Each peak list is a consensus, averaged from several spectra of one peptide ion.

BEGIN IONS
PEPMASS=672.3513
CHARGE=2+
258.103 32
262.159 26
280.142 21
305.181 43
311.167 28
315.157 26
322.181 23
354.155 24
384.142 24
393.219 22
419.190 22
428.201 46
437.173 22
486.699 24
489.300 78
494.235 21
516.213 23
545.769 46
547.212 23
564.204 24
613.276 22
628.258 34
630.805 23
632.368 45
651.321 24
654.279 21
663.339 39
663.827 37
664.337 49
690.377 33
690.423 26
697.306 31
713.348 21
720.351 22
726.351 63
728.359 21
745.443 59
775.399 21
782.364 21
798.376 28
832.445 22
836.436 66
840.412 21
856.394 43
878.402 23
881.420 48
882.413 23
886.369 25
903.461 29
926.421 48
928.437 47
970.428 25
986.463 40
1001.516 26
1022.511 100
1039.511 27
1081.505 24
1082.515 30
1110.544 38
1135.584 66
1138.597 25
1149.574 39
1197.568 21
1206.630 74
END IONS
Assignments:
mz,ion
305.181,y3 +ASK
489.300,y5 +AL
836.436,y8 +FAE
1022.511,y10 +AD
1135.584,y11 +I
1206.630,y12 +A
322.181,b3 +HAI
393.219,b4 +A
726.351,b7 +DFA
428.201,b8(2+) +E
926.421,b9 +A
1039.511,b10 +L
1110.544,b11 +A
1197.568,b12 +S
419.190,b8-H2O(2+)
663.339,prec-H2O(2+)
663.827,prec-NH3(2+)
664.337,prec-NH3(2+)+i
Call: HAIADFAEALASK (confidence 99%)
Modifications: none | Elemental formula: C60H94N16O19 | Calculated mass: 1342.6881 Da | Explained intensity: 40% | Bond coverage: 11 of 12 | Stretches of unproven order: F6-A7

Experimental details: The origin of the sample is Zea mays. Fragmented using CID.